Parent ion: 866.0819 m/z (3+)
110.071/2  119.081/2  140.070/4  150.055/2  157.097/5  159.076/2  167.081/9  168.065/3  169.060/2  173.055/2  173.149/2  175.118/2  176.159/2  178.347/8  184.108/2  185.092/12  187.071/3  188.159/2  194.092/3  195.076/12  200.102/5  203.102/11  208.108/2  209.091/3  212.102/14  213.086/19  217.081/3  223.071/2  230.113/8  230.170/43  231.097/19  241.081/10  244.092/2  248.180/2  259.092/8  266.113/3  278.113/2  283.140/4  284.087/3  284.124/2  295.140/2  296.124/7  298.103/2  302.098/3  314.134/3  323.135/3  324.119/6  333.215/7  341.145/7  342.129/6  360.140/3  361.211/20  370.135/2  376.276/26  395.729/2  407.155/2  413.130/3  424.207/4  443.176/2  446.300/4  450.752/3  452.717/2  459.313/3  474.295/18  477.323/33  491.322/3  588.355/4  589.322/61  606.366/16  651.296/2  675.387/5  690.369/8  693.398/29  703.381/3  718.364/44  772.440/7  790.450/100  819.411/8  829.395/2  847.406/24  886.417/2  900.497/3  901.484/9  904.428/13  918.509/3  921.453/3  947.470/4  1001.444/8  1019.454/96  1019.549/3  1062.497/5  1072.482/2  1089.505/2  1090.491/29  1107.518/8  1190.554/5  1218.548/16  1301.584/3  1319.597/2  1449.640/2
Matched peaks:
376.276	y_1
477.323	y_2
606.366	y_3
693.398	y_4
790.450	y_5
395.729	y_5++
918.509	y_6
1019.549	y_7
361.211	b_1
474.295	b_2
589.322	b_3
718.364	b_4
847.406	b_5
904.428	b_6
1019.454	b_7
1090.491	b_8
1218.548	b_9
1319.597	b_10
459.313	y_2-H2O
588.355	y_3-H2O
675.387	y_4-H2O
772.440	y_5-H2O
900.497	y_6-H2O
901.484	y_6-NH3
450.752	y_6-H2O++
829.395	b_5-H2O
886.417	b_6-H2O
1001.444	b_7-H2O
1072.482	b_8-H2O
1301.584	b_10-H2O
333.215	a_1
446.300	a_2
690.369	a_4
819.411	a_5
1062.497	a_8
1190.554	a_9
157.097	int PS-CO
159.076	int EG-CO
167.081	int PS-H2O
169.060	int EG-H2O
173.055	int GD
185.092	int PS
187.071	int EG
200.102	int AQ
203.102	int TE-CO
212.102	int QT-H2O
213.086	int TE-H2O
217.081	int SE
230.113	int QT
231.097	int TE
241.081	int EE-H2O
244.092	int GDA
259.092	int EE
284.087	int EGD-H2O
296.124	int PSE-H2O
302.098	int EGD
314.134	int PSE
342.129	int TEE-H2O
360.140	int TEE
230.170	tag ion
Interpretation: (+229.16)-MLDEEGDAQTEETQPSETK(+229.16) (prob. 99%)
Mods: a TMT 6/10/11-plex tag on the N-terminus and a TMT 6/10/11-plex tag on K19 | Formula: C101[13C]8H176N24[15N]2O44S | Calculated mass: 2595.2264 Da | Mass error: -1.0 ppm | Share of listed intensity explained: 86% | Backbone bonds with an ion: 17 of 18 | Organism: Mus musculus | Specificity: one end was not made by the enzyme | Stretches of unproven order: none

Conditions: Organisms in this study: Homo sapiens and Mus musculus. Sample details: material: patient-derived xenograft tumor; clinical group: ER-positive breast cancer; fraction: 04. Digest: trypsin. Instrument = LTQ Orbitrap; fragmentation = HCD.